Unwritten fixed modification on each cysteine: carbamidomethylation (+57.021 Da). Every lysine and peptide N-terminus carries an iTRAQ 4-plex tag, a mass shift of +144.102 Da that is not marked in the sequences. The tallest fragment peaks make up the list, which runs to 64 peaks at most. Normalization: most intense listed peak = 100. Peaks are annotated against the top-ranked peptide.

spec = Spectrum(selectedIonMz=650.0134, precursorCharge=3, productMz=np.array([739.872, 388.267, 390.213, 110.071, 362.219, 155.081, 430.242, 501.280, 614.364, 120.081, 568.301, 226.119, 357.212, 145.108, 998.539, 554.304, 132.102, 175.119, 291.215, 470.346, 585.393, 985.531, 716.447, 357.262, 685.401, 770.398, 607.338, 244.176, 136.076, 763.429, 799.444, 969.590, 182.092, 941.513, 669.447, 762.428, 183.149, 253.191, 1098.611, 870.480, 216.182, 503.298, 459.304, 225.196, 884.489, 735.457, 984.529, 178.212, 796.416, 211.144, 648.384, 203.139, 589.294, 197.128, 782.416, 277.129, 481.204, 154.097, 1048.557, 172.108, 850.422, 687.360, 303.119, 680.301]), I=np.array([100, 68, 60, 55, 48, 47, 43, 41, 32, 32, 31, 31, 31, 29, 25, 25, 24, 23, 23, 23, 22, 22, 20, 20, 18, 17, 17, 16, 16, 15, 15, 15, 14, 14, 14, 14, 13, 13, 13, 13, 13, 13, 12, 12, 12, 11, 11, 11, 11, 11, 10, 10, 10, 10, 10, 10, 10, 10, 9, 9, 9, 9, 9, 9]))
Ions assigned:
H immonium 110.071
y1 132.102
intact tag 145.108
y2 203.139
a1 216.182
int PGA 226.119
b1 244.176
y4 357.212
b3 430.242
int HLDD 481.204
b4 501.280
b11++ 568.301
b5 614.364
b6 685.401
b14++ 739.872
b7-NH3 782.416
b15++ 796.416
b7 799.444
b8 870.480
b9 941.513
b10 998.539
Leading candidate: VADALANAAGHLDDLPGAL
Assignment confidence: confident, 99%
Competing matches: none found
Monoisotopic mass: 1947.0183 Da
Error: +0.0 ppm
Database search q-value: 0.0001
Stretches of unproven order: A2-D3, L12-D14, P16-G17

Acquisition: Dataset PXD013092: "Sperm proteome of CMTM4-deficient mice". The biological source of the sample is Mus musculus. Sample details: material: sperm; itraq mix: Cmtm4 knockout and wild type. Proteins were digested with trypsin. The mass spectrometer was Q Exactive.